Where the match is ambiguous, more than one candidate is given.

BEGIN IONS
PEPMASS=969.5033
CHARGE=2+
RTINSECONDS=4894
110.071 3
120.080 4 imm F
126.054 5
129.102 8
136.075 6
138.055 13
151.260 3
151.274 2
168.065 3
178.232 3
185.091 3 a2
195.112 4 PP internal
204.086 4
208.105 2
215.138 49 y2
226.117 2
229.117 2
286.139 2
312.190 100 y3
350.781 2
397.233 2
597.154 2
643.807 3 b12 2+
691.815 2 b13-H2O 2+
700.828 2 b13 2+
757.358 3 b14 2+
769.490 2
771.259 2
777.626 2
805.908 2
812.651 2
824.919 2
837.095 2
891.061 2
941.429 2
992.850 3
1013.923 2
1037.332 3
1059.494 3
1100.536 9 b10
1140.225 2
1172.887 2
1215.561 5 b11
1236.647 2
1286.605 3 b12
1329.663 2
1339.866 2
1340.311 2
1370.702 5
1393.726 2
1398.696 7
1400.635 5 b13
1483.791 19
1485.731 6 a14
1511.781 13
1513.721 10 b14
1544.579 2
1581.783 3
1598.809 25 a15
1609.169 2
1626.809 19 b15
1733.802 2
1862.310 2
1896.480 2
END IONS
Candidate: DPSSPAFRIEDANLIPPV
Estimated confidence: probable
Could also be: n/a
Molecular formula: C87H136N22O28
Calculated monoisotopic mass: 1936.9894 Da
Explained intensity: 61%
Bonds covered: 7 of 17
Protein's organism: Homo sapiens

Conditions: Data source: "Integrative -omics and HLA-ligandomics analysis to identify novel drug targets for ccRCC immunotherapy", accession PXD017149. Taxonomy: Homo sapiens. Proteolytic digestion was not part of the sample preparation. MS2 spectra: HCD, acquired on LTQ Orbitrap.